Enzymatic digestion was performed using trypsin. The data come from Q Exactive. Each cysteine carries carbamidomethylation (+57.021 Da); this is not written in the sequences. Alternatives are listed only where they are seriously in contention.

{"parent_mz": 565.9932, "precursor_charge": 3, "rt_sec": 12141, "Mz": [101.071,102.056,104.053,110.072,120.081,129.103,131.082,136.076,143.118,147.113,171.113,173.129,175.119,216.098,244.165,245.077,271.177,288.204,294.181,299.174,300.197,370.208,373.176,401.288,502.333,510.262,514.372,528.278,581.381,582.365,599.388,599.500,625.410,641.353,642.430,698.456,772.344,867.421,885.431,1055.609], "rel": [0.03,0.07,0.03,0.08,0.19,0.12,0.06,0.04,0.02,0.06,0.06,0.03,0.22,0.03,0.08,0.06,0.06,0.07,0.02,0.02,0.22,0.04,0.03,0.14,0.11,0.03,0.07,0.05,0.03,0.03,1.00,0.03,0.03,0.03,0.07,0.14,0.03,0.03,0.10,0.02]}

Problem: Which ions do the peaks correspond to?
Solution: 175.119 = y1 +R, 288.204 = y2 +L, 401.288 = y3 +L, 502.333 = y4 +T, 599.388 = y5 +P, 300.197 = y5^2, 698.456 = y6 +V, 1055.609 = y9 +DEI, 216.098 = b3 +SAG, 528.278 = b6 +LQA, 885.431 = b9 +IDE, 271.177 = y2-NH3, 581.381 = y5-H2O, 582.365 = y5-NH3, 867.421 = b9-H2O, 131.082 = a2, 143.118 = int. GL-CO, 171.113 = int. GL, 245.077 = int. DE, 299.174 = int. GLQ, 370.208 = int. AGLQ, 101.071 = Q immonium, 102.056 = E immonium

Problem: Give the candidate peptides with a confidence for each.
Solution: SAGLQAIDEIVPTLLR - firm, 99%

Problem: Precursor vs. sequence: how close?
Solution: The theoretical m/z is 565.9928, which gives an error of +0.6 ppm.

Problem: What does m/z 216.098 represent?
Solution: m/z 216.098 = b3; the first 3 residues (SAG), charge 1+.